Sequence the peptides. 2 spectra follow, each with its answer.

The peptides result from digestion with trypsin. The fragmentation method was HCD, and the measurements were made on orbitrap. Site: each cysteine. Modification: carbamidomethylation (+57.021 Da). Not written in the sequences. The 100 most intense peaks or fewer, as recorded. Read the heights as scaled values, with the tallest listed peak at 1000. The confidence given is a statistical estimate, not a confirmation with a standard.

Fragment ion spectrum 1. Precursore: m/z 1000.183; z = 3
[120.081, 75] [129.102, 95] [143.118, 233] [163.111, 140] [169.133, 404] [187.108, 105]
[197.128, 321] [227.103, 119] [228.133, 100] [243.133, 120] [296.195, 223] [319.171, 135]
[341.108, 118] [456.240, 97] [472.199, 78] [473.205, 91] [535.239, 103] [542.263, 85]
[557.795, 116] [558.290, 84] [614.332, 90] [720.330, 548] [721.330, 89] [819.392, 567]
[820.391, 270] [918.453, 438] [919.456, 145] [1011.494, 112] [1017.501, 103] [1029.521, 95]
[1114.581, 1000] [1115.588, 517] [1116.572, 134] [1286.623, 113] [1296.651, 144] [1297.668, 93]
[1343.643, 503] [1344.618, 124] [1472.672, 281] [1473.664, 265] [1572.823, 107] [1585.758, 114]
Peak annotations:
y3 +GSR: 319.17
y5 +SE: 535.24
y7 +AN: 720.33
y8 +V: 819.39
y9 +V: 918.45
y11 +PV: 1114.58
y11++: 557.80
y13 +GD: 1286.62
y14 +G: 1343.64
y15 +E: 1472.67
y16 +L: 1585.76
b3 +AVG: 228.13
b5 +ID: 456.24
b11: 1029.52
b11-H2O: 1011.49
b14-H2O: 1296.65
a2: 143.12
int(PV-CO): 169.13
int(SV): 187.11
int(PV): 197.13
int(LE): 243.13
int(PVV): 296.20
y7 isotope: 721.33
y8 isotope: 820.39
y9 isotope: 919.46
y11 isotope: 1115.59
y15 isotope: 1473.66
Top hit: AVGIDLGTTNSVVSVLEGGDPVVVANSEGSR
Certainty: high
Mods: none
Elemental formula: C126H212N36O48
Theoretical neutral mass: 2997.5255 Da
Explained intensity: 82%
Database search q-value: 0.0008
Neutral mass: 2997.527 Da
Residues whose order the peaks leave open: A1-G3, I4-D5, L6-S11, V12-V15, G19-D20, P21-V22, A25-N26, S27-E28, G29-R31

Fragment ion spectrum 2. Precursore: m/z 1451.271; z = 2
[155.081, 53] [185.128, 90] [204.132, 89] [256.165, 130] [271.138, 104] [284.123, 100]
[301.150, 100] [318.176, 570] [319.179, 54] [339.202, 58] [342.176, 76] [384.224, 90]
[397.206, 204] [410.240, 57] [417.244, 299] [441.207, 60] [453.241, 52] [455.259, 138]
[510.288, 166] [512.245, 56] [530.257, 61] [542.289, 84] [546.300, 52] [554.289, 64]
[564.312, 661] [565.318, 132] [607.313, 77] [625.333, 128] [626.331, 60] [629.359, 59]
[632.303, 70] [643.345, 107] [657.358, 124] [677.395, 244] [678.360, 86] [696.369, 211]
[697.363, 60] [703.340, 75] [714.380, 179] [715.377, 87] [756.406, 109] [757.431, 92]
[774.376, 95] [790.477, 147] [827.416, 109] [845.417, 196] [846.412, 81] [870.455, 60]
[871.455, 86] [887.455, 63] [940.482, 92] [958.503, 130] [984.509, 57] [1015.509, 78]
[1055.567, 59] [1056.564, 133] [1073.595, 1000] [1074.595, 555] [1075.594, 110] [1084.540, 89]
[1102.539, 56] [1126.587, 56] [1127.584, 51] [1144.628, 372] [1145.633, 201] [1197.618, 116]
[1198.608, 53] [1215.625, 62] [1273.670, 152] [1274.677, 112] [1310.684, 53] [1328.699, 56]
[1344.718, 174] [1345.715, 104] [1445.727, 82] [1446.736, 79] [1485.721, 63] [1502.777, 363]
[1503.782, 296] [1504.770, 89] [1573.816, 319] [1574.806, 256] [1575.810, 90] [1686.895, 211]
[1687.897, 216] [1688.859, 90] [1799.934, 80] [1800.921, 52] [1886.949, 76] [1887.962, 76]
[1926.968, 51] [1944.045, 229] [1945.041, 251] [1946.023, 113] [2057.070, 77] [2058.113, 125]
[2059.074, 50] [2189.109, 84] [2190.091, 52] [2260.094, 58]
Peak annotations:
y2 +GK: 204.13
y3 +N: 318.18
y4 +V: 417.24
y5 +F: 564.31
y6 +I: 677.40
y7 +L: 790.48
y10 +PGE: 1073.60
y11 +A: 1144.63
y12 +E: 1273.67
y13 +A: 1344.72
y15 +GT: 1502.78
y16 +A: 1573.82
y17 +L: 1686.90
y20 +GSL: 1944.05
b2 +AL: 185.13
b3 +A: 256.17
b5 +AG: 384.22
b6 +A: 455.26
b7 +S: 542.29
b8 +T: 643.35
b9 +A: 714.38
b10 +M: 845.42
b11 +L: 958.50
b12 +G: 1015.51
b13 +S: 1102.54
b14 +L: 1215.63
b15 +L: 1328.70
y3-NH3: 301.15
y10-H2O: 1055.57
y10-NH3: 1056.56
b8-H2O: 625.33
b9-H2O: 696.37
b10-H2O: 827.42
b11-H2O: 940.48
b13-H2O: 1084.54
b14-H2O: 1197.62
int(PG): 155.08
int(VNG): 271.14
int(PGE): 284.12
int(PGEL): 397.21
int(PGELI): 510.29
int(PGELIF): 657.36
y3 isotope: 319.18
y5 isotope: 565.32
b8-H2O isotope: 626.33
b9 isotope: 715.38
y10 isotope: 1074.60
y10 2nd isotope: 1075.59
y11 isotope: 1145.63
y12 isotope: 1274.68
y13 isotope: 1345.72
y15 isotope: 1503.78
y16 isotope: 1574.81
y16 2nd isotope: 1575.81
y17 isotope: 1687.90
y20 isotope: 1945.04
Top hit: ALAAGASTAMLGSLLAGTAEAPGELIFVNGK
Certainty: very high
Mods: none
Elemental formula: C128H213N33O41S
Theoretical neutral mass: 2900.5317 Da
Explained intensity: 77%
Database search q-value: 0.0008
Neutral mass: 2900.527 Da
Residues whose order the peaks leave open: A1-L2, A4-G5, G17-T18, P22-E24, G30-K31